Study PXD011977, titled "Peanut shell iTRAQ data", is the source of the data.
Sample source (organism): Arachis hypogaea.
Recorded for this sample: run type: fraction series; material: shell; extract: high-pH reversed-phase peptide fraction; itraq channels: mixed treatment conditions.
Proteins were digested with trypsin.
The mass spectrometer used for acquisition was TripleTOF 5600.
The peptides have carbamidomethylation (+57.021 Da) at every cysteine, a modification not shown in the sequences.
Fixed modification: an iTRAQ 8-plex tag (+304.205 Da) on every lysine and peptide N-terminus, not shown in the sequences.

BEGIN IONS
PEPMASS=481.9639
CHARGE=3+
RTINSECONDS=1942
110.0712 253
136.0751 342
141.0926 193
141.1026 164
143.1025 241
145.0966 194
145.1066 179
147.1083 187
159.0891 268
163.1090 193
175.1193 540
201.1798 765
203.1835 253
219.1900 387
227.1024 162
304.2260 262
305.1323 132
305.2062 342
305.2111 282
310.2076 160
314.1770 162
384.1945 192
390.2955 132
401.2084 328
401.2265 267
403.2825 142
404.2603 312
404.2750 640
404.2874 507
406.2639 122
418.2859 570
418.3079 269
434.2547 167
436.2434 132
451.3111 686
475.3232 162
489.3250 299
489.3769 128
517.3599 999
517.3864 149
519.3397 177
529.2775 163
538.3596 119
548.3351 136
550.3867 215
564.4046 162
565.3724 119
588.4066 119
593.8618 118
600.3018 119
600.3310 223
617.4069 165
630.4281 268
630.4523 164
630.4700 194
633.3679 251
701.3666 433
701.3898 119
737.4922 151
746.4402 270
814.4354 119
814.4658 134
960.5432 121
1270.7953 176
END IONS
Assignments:
ion	m/z
y1+	175.1193
y3+	401.2084
y4+	529.2775
y5+	600.3018
y6+	701.3666
y7+	814.4354
b1+	404.2750
b2+	517.3599
b3+	630.4523
y3-NH3+	384.1945
a2+	489.3769
cleaved tag	305.2111
First choice: VLLLTAQPER [confident, 99%]
Mods: only the fixed ones | Mass error: -4.5 ppm | Intensity explained: 26% | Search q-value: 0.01 | Observed mass: 1442.870 Da | Residues whose order the peaks leave open: P8-E9